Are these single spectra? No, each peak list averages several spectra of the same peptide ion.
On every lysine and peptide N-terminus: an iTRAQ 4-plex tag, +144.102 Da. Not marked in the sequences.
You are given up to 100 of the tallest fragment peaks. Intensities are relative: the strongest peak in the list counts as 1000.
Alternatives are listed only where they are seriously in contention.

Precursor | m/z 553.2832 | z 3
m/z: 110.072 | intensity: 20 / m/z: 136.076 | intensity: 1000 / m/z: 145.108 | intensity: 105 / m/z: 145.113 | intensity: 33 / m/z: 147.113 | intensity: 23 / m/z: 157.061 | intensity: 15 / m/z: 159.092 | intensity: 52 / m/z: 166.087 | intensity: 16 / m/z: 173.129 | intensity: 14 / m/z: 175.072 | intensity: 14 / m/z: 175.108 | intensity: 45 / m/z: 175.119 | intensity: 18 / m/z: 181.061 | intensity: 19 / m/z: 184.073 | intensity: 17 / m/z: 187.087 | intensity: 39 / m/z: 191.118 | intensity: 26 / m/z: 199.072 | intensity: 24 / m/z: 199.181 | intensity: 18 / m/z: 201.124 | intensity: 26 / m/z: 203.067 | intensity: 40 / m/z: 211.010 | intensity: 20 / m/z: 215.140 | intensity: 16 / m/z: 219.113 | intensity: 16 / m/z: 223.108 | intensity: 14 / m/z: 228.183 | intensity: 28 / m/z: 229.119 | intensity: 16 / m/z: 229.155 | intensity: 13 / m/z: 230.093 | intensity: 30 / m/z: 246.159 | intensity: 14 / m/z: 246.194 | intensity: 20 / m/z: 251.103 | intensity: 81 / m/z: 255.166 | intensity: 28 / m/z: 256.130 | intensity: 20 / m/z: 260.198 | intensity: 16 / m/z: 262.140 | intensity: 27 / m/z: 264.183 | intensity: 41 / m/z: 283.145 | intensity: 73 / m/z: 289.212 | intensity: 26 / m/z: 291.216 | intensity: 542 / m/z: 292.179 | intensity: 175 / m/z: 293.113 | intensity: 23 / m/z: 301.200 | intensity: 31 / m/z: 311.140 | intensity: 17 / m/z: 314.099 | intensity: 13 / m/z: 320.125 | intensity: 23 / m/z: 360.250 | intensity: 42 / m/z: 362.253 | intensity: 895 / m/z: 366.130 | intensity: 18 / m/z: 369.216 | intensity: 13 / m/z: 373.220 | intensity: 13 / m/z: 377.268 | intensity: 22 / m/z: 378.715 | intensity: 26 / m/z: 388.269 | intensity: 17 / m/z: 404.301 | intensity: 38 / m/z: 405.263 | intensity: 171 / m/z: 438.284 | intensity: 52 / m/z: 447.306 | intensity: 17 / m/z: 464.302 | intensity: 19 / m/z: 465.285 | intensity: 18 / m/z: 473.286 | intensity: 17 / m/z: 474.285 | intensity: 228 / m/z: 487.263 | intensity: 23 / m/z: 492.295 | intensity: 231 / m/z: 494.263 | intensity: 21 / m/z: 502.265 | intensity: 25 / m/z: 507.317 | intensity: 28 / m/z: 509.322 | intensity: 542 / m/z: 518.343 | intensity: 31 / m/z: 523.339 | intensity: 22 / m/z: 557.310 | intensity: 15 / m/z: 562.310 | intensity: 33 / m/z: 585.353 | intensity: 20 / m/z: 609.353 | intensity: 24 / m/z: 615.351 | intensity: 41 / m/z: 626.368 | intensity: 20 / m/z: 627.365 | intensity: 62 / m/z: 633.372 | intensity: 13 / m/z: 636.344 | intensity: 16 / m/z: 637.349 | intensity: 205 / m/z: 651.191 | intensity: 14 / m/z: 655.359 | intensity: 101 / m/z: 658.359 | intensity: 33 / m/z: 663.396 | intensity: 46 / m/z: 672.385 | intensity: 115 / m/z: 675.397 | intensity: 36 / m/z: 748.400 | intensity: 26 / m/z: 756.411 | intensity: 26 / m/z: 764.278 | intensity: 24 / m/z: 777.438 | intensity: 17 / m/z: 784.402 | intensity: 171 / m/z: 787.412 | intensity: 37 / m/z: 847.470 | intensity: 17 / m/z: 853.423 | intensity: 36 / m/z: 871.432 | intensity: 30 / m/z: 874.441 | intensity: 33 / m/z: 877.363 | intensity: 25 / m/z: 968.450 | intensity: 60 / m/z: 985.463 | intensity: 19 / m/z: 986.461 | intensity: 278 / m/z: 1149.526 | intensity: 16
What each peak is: 291.216 is y1 | 362.253 is y2 | 509.322 is y3 | 255.166 is y3^2 | 672.385 is y4 | 787.412 is y5 | 874.441 is y6 | 292.179 is b1 | 405.263 is b2 | 492.295 is b3 | 655.359 is b4 | 784.402 is b5 | 871.432 is b6 | 986.461 is b7 | 1149.526 is b8 | 474.285 is b3-18 | 637.349 is b4-18 | 853.423 is b6-18 | 968.450 is b7-18 | 264.183 is a1 | 377.268 is a2 | 464.302 is a3 | 627.365 is a4 | 756.411 is a5 | 173.129 is int IS-28 | 175.072 is int SD-28 | 191.118 is int FA-28 | 201.124 is int IS | 203.067 is int SD | 219.113 is int FA | 223.108 is int SY-28 | 251.103 is int SY | 283.145 is int YF-28 | 293.113 is int YE | 311.140 is int YF | 366.130 is int SDY | 136.076 is Y immonium | 145.108 is tag ion
Hits:
- FISYESDYFAK, 0.99
Modified residues: only the fixed ones

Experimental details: Sample origin: Plasmodium falciparum. MS2 fragmentation method: HCD.